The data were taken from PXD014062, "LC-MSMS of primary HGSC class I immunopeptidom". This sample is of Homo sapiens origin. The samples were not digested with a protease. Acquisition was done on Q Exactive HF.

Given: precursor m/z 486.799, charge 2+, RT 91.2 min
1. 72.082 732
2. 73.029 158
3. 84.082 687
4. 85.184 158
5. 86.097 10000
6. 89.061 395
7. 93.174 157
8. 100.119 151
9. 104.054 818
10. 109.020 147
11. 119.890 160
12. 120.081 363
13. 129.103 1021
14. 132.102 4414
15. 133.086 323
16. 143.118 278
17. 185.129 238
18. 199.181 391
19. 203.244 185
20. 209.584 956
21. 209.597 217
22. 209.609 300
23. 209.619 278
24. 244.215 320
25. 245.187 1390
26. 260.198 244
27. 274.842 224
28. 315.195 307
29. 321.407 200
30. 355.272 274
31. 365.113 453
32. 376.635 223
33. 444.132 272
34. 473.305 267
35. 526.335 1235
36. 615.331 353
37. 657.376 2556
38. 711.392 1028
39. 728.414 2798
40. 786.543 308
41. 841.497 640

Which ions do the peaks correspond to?
imm K-NH3 (84.08) | imm L/I (86.10) | imm M (104.05) | y1 (132.10) | int AL (185.13) | y2 (245.19) | b3 (355.27) | b5 (526.34) | b6 (657.38) | b7-NH3 (711.39) | b7 (728.41) | b8 (841.50)

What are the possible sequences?
KLIGNMALL (99%)

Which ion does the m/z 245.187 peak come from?
m/z 245.187 is due to y2, that is, the last 2 residues (LL), charge 1+.

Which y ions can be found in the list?
y1 and y2.

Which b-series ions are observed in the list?
b3, b5, b6, b7 and b8.